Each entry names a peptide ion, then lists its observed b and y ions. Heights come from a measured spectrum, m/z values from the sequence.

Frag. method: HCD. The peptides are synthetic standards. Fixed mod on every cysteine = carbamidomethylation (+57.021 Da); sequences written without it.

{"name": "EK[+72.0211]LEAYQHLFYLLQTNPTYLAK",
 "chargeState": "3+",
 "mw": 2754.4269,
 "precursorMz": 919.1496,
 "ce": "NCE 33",
 "data": [[147.113, 18, "y1+"], [218.150, 24, "y2+"], [330.166, 67, "b2+"], [331.234, 33, "y3+"], [443.250, 28, "b3+"], [494.297, 26, "y4+"], [536.259, 14, "b8++"], [572.293, 4, "b4+"], [592.801, 20, "b9++"], [595.345, 8, "y5+"], [643.330, 6, "b5+"], [666.335, 14, "b10++"], [692.398, 100, "y6+"], [747.867, 14, "b11++"], [804.409, 8, "b12++"], [806.441, 49, "y7+"], [907.488, 77, "y8+"], [911.499, 8, "y15++"], [934.452, 7, "b7+"], [975.504, 6, "b15++"], [1035.547, 63, "y9+"], [1071.510, 12, "b8+"], [1131.576, 6, "b18++"], [1148.631, 49, "y10+"], [1157.099, 6, "y19++"], [1184.595, 16, "b9+"], [1213.641, 12, "y20++"], [1261.715, 30, "y11+"], [1331.663, 16, "b10+"], [1424.778, 17, "y12+"], [1494.726, 15, "b11+"], [1571.847, 24, "y13+"], [1607.810, 14, "b12+"], [1684.931, 8, "y14+"], [1720.895, 6, "b13+"]]}

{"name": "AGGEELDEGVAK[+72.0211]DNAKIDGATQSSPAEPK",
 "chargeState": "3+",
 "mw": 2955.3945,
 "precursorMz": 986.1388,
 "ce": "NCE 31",
 "data": [[129.066, 3, "b2+"], [147.113, 22, "y1+"], [186.087, 26, "b3+"], [244.166, 100, "y2+"], [315.130, 31, "b4+"], [444.173, 14, "b5+"], [444.245, 2, "y4+"], [541.298, 42, "y5+"], [557.257, 22, "b6+"], [628.330, 4, "y6+"], [672.284, 10, "b7+"], [715.362, 41, "y7+"], [729.323, 9, "b14++"], [764.842, 28, "b15++"], [843.421, 27, "y8+"], [942.945, 16, "b18++"], [944.468, 64, "y9+"], [957.416, 23, "b10+"], [1000.500, 11, "y19++"], [1015.505, 4, "y10+"], [1028.453, 8, "b11+"], [1057.498, 9, "b21++"], [1072.527, 44, "y11+"], [1121.527, 5, "b22++"], [1165.043, 4, "b23++"], [1187.554, 76, "y12+"], [1200.580, 18, "y23++"], [1228.569, 7, "b12+"], [1257.122, 9, "y24++"], [1300.638, 16, "y13+"], [1884.882, 3, "b18+"], [1928.956, 5, "y18+"]]}

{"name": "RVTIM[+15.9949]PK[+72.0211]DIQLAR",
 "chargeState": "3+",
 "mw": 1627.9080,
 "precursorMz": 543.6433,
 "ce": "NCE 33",
 "data": [[175.119, 29, "y1+"], [235.658, 1, "b4++"], [246.156, 8, "y2+"], [256.177, 2, "b2+"], [309.176, 6, "b5++"], [357.224, 13, "b3+"], [358.208, 2, "y6++"], [359.240, 12, "y3+"], [458.267, 1, "y7++"], [470.309, 84, "b4+"], [487.299, 29, "y4+"], [506.793, 34, "y8++"], [580.311, 2, "y9++"], [600.383, 34, "y5+"], [617.344, 51, "b5+"], [714.397, 1, "b6+"], [715.410, 100, "y6+"], [914.513, 2, "b7+"], [915.526, 19, "y7+"], [1012.579, 78, "y8+"], [1029.540, 11, "b8+"], [1142.624, 1, "b9+"]]}

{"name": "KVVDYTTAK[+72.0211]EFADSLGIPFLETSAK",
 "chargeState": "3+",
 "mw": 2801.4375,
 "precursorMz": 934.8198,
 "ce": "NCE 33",
 "data": [[147.113, 19, "y1+"], [218.150, 3, "y2+"], [305.182, 4, "y3+"], [327.239, 5, "b3+"], [406.230, 11, "y4+"], [442.266, 5, "b4+"], [446.742, 6, "y8++"], [535.272, 5, "y5+"], [539.793, 3, "b9++"], [604.314, 5, "b10++"], [605.329, 6, "b5+"], [648.356, 10, "y6+"], [706.377, 6, "b6+"], [795.425, 4, "y7+"], [807.425, 3, "b7+"], [878.462, 13, "b8+"], [892.477, 100, "y8+"], [1005.562, 10, "y9+"], [1062.583, 45, "y10+"], [1078.578, 14, "b9+"], [1175.667, 8, "y11+"], [1207.620, 25, "b10+"], [1262.699, 6, "y12+"]]}

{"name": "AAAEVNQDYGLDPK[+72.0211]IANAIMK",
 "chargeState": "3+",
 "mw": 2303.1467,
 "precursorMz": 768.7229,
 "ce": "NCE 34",
 "data": [[143.081, 15, "b2+"], [147.113, 27, "y1+"], [214.119, 18, "b3+"], [278.153, 34, "y2+"], [343.161, 29, "b4+"], [391.237, 9, "y3+"], [442.230, 15, "b5+"], [462.274, 8, "y4+"], [480.781, 2, "y8++"], [529.307, 100, "y9++"], [556.273, 5, "b6+"], [576.317, 16, "y5+"], [586.821, 3, "y10++"], [647.354, 57, "y6+"], [684.331, 8, "b7+"], [760.439, 54, "y7+"], [799.358, 15, "b8+"], [810.919, 15, "y14++"], [960.555, 18, "y8+"], [962.421, 3, "b9+"], [1019.443, 10, "b10+"], [1057.607, 80, "y9+"], [1132.527, 3, "b11+"], [1172.634, 15, "y10+"], [1247.554, 7, "b12+"], [1285.718, 2, "y11+"], [1342.740, 4, "y12+"], [1620.830, 8, "y14+"]]}